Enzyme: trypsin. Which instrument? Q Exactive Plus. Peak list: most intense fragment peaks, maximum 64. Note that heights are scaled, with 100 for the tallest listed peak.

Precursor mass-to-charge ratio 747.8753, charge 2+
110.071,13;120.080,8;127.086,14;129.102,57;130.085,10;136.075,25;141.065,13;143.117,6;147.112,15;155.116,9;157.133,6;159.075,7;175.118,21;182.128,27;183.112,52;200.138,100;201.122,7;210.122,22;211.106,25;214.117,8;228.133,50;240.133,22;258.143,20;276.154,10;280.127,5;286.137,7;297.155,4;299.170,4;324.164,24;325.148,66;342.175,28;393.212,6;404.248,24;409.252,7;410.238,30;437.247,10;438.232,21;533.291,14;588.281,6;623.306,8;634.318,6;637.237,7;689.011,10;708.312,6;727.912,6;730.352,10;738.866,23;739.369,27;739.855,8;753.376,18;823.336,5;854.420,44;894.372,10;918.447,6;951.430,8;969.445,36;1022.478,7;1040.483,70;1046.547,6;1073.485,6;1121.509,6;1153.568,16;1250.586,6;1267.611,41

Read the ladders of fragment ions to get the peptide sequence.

Precursor record: m/z 747.8753 | charge 2+ | neutral mass 1493.736 Da.

Starting from water plus a proton (19.018), the y series reads from the C-terminus:
y1 147.112: +128.094 = K
y2 276.154: +129.042 = E
y3 404.248: +128.094 = K
y4 533.291: +129.043 = E
y6 753.376: +220.085 = perhaps G + Y (order unknown)
y7 854.420: +101.044 = T
y8 969.445: +115.025 = D
y9 1040.483: +71.038 = A
y10 1153.568: +113.085 = L/I
y11 1267.611: +114.043 = N
The last y ion falls 227.13 short of MH+, which corresponds to perhaps A + R, or L/I + N, or Q + V (order unknown)

b series (read from the N-terminus; start 1.007, a proton):
b2 228.133: +227.126 = perhaps A + R, or L/I + N, or Q + V (order unknown)
b3 342.175: +114.042 = N

So far the sequence reads <227.126>NLADT<220.085>EKEK, with masses in place of the unread parts. Each L may be isoleucine.

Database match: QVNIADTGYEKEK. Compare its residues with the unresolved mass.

227.126: QV, 227.127 by calculation
220.085: GY, 220.085 by calculation
The peptide's calculated mass is 1493.736 Da.

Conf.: 0.99
Interpreted peaks:
y1-H2O+	129.102
y1-NH3+	130.085
Imm-Y	136.075
int(TG-H2O)	141.065
y1+	147.112
int(TG)	159.075
a2+	200.138
b2-H2O+	210.122
b2-NH3+	211.106
int(VN)	214.117
b2+	228.133
y2-H2O+	258.143
y2+	276.154
int(NIA)	299.170
b3-H2O+	324.164
b3-NH3+	325.148
b3+	342.175
y3+	404.248
b4-H2O+	437.247
b4-NH3+	438.232
y4+	533.291
b6-H2O+	623.306
p-H2O++	738.866
p-H2O++ M+1	739.369
y6+	753.376
y7+	854.420
y8-H2O+	951.430
y8+	969.445
y9-H2O+	1022.478
y9+	1040.483
b10-H2O+	1073.485
y10+	1153.568
y11-NH3+	1250.586
y11+	1267.611